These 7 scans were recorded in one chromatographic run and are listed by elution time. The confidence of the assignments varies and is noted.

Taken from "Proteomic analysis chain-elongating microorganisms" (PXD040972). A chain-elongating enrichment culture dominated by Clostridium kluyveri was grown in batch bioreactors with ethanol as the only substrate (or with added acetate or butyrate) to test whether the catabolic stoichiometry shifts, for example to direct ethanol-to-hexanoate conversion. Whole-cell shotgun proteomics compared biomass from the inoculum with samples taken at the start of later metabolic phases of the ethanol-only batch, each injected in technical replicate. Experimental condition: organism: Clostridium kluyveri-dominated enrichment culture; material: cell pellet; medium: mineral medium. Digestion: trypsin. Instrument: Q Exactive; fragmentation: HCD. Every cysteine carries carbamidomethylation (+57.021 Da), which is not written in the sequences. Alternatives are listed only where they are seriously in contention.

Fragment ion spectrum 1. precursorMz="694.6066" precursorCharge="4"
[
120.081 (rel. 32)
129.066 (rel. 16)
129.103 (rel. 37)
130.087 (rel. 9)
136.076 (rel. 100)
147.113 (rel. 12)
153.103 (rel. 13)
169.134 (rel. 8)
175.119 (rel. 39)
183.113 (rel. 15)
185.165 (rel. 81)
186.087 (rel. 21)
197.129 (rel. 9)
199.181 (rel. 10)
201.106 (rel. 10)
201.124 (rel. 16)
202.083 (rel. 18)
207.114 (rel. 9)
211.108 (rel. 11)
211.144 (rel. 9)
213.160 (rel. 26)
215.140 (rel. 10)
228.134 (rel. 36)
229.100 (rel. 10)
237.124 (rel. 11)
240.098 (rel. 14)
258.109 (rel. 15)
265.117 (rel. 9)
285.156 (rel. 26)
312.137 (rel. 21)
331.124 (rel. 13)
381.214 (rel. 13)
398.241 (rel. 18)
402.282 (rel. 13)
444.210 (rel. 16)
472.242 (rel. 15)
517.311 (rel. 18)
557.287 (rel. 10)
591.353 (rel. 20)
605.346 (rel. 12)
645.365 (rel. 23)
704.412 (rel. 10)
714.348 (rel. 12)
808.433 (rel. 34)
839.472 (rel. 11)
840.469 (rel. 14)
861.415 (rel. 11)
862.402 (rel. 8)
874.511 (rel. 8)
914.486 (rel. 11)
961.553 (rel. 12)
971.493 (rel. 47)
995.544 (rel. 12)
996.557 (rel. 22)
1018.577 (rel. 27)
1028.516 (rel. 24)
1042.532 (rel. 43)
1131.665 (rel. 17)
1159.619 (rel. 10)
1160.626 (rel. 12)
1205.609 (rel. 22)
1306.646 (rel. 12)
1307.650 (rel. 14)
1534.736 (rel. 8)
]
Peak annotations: y1+ 175.119 | y3+ 402.282 | y4+ 517.311 | y5+ 645.365 | y6+ 808.433 | y7+ 971.493 | y8+ 1042.532 | y9+ 1205.609 | y10+ 1306.646 | y12+ 1534.736 | b2+ 213.160 | b9-NH3+ 995.544 | a2+ 185.165 | internal NSE 331.124 | internal LNSE 444.210 | internal KDID 472.242 | imm(Y) 136.076 | y10+ isotope 1307.650
Candidate: VLNSELIKDIDPMTYAYYQDVKR picked at isotope +1
Match probability: 90%
Other contenders: VLN(+0.98)SELIKDIDPMTYAYYQDVKR (confidence 10%)
Deamidation and a 13C precursor both add about 1 Da.
Formula: C125H196N30O39S | Precursor neutral mass: 2774.397 Da (M+1 peak)

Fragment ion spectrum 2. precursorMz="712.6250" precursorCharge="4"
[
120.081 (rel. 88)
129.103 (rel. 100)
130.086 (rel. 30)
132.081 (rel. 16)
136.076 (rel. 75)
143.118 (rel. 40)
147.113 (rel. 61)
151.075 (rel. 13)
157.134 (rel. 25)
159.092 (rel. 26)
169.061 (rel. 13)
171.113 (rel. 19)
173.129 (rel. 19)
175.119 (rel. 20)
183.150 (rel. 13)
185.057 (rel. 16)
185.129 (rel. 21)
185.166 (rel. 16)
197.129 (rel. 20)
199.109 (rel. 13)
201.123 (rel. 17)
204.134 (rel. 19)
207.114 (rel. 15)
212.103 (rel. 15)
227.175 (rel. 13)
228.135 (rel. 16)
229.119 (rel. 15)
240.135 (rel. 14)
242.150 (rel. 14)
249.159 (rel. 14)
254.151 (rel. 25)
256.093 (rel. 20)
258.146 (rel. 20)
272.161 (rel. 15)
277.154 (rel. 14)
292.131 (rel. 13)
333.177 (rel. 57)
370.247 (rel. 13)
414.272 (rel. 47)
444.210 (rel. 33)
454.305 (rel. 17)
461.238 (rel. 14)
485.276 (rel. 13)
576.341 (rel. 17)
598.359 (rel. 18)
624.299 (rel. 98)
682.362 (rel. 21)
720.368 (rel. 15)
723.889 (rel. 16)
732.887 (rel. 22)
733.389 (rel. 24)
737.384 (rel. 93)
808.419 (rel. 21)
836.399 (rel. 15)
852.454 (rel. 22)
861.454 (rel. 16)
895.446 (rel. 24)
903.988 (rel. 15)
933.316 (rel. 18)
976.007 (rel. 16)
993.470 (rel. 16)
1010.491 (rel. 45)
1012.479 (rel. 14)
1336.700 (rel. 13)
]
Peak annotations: y1+ 147.113 | y3+ 333.177 | y4+ 461.238 | y5+ 624.299 | y6+ 737.384 | y7+ 808.419 | y8+ 895.446 | y9+ 1010.491 | b4+ 370.247 | b5+ 485.276 | b6+ 598.359 | b13++ 682.362 | b14++ 732.887 | b17++ 861.454 | y1-H2O+ 129.103 | y1-NH3+ 130.086 | y2-H2O+ 258.146 | y4-NH3+ 444.210 | y6-NH3+ 720.368 | y9-NH3+ 993.470 | b3-NH3+ 240.135 | b14-H2O++ 723.889 | b17-H2O++ 852.454 | internal GL-CO 143.118 | internal IA-CO 157.134 | internal GL 171.113 | internal IS-CO 173.129 | internal IA 185.129 | internal IS 201.123 | internal II 227.175 | internal LD 229.119 | internal AGL 242.150 | internal LY-CO 249.159 | internal SAL-H2O 254.151 | internal SAL 272.161 | internal LY 277.154 | internal YQ 292.131 | imm(Y) 136.076 | b14++ isotope 733.389
Candidate: KAGLDIIAITDHDTISGIDSALYQGEK picked at isotope +3
Match probability: 99%
Formula: C124H202N32O44 | Precursor neutral mass: 2846.471 Da (M+3 peak)

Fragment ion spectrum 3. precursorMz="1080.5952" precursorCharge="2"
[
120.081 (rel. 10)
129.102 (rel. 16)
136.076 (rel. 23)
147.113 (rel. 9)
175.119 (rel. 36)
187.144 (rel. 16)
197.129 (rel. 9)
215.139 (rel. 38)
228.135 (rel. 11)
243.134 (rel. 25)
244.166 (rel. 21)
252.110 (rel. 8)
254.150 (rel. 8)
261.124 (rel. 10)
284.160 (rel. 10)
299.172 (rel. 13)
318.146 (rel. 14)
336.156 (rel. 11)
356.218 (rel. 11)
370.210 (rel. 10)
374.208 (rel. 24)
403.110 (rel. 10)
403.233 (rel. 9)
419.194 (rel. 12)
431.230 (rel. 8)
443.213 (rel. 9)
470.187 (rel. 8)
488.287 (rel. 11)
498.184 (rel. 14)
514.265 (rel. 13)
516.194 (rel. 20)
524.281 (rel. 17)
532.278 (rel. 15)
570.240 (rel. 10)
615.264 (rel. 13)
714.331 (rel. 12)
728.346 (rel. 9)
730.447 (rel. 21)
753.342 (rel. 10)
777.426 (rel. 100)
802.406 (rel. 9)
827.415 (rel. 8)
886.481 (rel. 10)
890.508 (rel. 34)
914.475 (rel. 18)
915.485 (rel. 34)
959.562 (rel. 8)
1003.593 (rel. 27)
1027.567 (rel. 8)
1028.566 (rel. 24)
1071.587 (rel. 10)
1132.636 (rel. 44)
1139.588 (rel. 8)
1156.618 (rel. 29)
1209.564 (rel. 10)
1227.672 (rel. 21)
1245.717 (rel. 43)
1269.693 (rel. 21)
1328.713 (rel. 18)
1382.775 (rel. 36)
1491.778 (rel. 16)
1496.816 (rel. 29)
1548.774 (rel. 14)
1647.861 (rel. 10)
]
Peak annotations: y1+ 175.119 | y4+ 524.281 | y8+ 890.508 | y9+ 1003.593 | y10+ 1132.636 | y11+ 1245.717 | y13+ 1496.816 | b2+ 215.139 | b7+ 777.426 | b8+ 914.475 | b9+ 1027.567 | b10+ 1156.618 | b11+ 1269.693 | b12+ 1382.775 | b2-H2O+ 197.129 | b3-H2O+ 284.160 | b4-H2O+ 431.230 | b5-H2O+ 532.278 | b10-NH3+ 1139.588 | a2+ 187.144 | a8+ 886.481 | prec-NH3++ 1071.587 | internal IN 228.135 | internal LE 243.134 | internal NH 252.110 | internal PGV 254.150 | internal TSF-H2O 318.146 | internal TSF 336.156 | internal LEL 356.218 | imm(F) 120.081 | imm(Y) 136.076 | b8+ isotope 915.485 | b9+ isotope 1028.566
Candidate: ITSFTINHLELLPGVYVSR picked at isotope +1
Match probability: 99%
Formula: C100H159N25O28 | Precursor neutral mass: 2159.176 Da (M+1 peak)

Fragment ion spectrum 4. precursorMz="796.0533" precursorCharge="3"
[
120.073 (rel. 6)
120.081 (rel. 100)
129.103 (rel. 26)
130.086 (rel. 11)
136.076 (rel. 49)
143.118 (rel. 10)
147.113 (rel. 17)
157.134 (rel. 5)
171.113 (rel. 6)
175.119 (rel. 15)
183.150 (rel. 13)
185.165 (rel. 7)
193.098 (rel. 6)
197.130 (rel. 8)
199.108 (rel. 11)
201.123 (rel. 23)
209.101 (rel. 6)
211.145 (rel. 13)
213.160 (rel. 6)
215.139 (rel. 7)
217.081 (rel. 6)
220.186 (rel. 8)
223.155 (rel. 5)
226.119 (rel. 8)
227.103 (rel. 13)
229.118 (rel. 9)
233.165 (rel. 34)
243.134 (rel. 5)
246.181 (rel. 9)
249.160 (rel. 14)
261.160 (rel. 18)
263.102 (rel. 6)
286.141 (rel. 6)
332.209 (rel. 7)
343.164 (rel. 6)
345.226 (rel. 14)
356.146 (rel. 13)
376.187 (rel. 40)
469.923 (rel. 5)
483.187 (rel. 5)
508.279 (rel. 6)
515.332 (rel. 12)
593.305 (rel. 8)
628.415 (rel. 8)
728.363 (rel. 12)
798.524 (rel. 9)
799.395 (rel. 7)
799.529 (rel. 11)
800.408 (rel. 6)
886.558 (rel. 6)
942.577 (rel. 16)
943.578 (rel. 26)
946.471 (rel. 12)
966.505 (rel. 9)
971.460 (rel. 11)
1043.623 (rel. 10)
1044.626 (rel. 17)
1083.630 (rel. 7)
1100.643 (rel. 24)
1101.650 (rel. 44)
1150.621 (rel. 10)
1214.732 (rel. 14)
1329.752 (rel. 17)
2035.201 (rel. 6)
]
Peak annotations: y1+ 147.113 | y2+ 246.181 | y4+ 508.279 | y6+ 728.363 | y7+ 799.395 | y8+ 946.471 | b5+ 593.305 | b9+ 971.460 | y1-H2O+ 129.103 | y1-NH3+ 130.086 | b3-H2O+ 332.209 | a2+ 223.155 | internal VNE 343.164 | internal PEE 356.146 | internal GYFD 483.187 | imm(F) 120.081 | imm(Y) 136.076
Candidate: HIVNEFGSSPEEIFAGYFDVK picked at isotope +1
Match probability: 90%
Formula: C111H157N25O34 | Precursor neutral mass: 2385.138 Da (M+1 peak)

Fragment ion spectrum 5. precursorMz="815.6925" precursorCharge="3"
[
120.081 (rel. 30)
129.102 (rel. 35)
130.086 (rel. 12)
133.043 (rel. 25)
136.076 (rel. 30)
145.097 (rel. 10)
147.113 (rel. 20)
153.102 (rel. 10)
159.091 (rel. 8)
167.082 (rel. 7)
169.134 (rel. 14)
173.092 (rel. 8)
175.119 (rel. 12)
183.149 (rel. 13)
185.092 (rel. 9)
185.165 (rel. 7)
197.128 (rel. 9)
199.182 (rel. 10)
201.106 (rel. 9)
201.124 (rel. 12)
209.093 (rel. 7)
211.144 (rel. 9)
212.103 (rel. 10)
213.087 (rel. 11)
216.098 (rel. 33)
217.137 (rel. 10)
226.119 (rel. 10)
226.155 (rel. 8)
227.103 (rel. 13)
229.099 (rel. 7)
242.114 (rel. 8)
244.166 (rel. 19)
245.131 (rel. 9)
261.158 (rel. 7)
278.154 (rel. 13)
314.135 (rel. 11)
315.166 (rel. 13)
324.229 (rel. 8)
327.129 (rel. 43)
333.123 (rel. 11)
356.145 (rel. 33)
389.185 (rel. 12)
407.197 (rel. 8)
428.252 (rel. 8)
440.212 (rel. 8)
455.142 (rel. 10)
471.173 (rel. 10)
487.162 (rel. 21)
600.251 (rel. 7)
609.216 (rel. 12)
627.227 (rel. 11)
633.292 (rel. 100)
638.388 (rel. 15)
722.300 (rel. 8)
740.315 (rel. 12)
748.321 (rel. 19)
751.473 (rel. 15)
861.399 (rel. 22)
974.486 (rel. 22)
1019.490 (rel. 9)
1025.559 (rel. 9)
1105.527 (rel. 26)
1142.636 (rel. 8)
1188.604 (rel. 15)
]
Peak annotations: y1+ 147.113 | y2+ 278.154 | y3+ 407.197 | y5+ 633.292 | y6+ 748.321 | y7+ 861.399 | y8+ 974.486 | y9+ 1105.527 | b2+ 173.092 | b3+ 333.123 | b5+ 627.227 | b6+ 740.315 | y1-H2O+ 129.102 | y1-NH3+ 130.086 | y3-H2O+ 389.185 | b5-H2O+ 609.216 | b6-H2O+ 722.300 | a2+ 145.097 | internal PND 327.129 | internal PQ(+0.98)E 356.145 | internal PNDL 440.212 | internal CMY 455.142 | internal DPQ(+0.98)E 471.173 | internal CPND 487.162 | imm(C(cam)) 133.043 | imm(Y) 136.076
Candidate: TACMYICPNDLMILDPQ(+0.98)EMK picked at isotope +1
Match probability: 90%
Formula: C103H166N24O34S5 | Precursor neutral mass: 2444.056 Da (M+1 peak)

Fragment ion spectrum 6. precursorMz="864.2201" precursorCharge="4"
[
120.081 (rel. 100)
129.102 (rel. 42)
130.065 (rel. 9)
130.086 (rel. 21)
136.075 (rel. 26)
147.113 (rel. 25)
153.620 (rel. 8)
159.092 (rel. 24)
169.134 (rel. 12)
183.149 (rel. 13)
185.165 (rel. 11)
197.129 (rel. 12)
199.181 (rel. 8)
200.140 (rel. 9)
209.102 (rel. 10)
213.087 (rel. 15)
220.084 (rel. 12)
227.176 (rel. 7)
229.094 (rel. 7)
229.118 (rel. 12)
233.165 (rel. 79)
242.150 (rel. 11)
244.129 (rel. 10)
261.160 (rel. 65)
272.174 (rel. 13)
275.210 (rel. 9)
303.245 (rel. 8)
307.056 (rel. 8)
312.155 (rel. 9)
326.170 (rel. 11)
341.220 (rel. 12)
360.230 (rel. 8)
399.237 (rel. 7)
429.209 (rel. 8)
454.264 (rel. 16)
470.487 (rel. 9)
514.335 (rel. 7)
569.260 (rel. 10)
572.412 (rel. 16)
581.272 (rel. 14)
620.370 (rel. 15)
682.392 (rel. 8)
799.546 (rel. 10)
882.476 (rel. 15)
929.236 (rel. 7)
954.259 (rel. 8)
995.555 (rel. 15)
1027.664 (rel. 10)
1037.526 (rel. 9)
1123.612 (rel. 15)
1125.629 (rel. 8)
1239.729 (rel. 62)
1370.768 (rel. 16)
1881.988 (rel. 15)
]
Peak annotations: y1+ 147.113 | y2+ 275.210 | y5+ 572.412 | y7+ 799.546 | y9+ 1027.664 | y9++ 514.335 | y11+ 1239.729 | y11++ 620.370 | y12+ 1370.768 | b2+ 261.160 | b3+ 360.230 | y1-H2O+ 129.102 | y1-NH3+ 130.086 | a2+ 233.165 | internal PD 213.087 | internal VE 229.118 | internal IQ 242.150 | internal DK 244.129 | internal PDV 312.155 | internal PID 326.170 | internal QVL 341.220 | internal PIDK 454.264 | internal PDVEQ 569.260 | imm(F) 120.081 | imm(W) 159.092
Candidate: LFVEQN(+0.98)NIPIDKIEWIQMPDVEQVLALKK picked at isotope +2
Match probability: 35%
Other contenders: LFVEQNN(+0.98)IPIDKIEWIQMPDVEQVLALKK picked at isotope +2 (confidence 30%); LFVEQ(+0.98)NNIPIDKIEWIQMPDVEQVLALKK picked at isotope +2 (confidence 5%); LFVEQNNIPIDKIEWIQMPDVEQVLALKK picked at isotope +3 (confidence 5%)
Deamidation and a 13C precursor both add about 1 Da.
Precursor neutral mass: 3452.851 Da (M+2 peak)

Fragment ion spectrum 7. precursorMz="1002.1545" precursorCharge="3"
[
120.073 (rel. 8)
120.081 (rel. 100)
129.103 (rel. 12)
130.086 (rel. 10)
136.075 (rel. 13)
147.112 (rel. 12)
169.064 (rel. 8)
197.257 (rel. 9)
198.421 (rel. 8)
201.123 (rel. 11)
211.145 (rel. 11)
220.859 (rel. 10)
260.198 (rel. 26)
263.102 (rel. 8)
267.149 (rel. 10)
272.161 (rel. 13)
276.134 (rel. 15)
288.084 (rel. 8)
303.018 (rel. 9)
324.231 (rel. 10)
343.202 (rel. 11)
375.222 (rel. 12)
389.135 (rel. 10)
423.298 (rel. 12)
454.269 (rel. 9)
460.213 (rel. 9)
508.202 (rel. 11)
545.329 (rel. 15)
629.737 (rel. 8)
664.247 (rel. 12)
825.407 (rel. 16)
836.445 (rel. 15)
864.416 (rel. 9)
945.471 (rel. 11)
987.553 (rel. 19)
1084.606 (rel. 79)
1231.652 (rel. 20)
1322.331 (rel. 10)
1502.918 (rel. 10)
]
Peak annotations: y1+ 147.112 | y2+ 260.198 | y3+ 375.222 | y5+ 545.329 | y9+ 987.553 | y10+ 1084.606 | y11+ 1231.652 | b3+ 272.161 | b4+ 343.202 | b9+ 864.416 | y1-H2O+ 129.103 | y1-NH3+ 130.086 | b10-H2O+ 945.471 | internal TV 201.123 | internal DF 263.102 | internal FQ 276.134 | internal N(+0.98)GD 288.084 | internal TN(+0.98)GD 389.135 | imm(F) 120.081
Candidate: TGLASGEFTVTN(+0.98)GDFQFFPSVQQGLDIK
Match probability: 85%
Formula: C136H202N32O45 | Precursor neutral mass: 3003.442 Da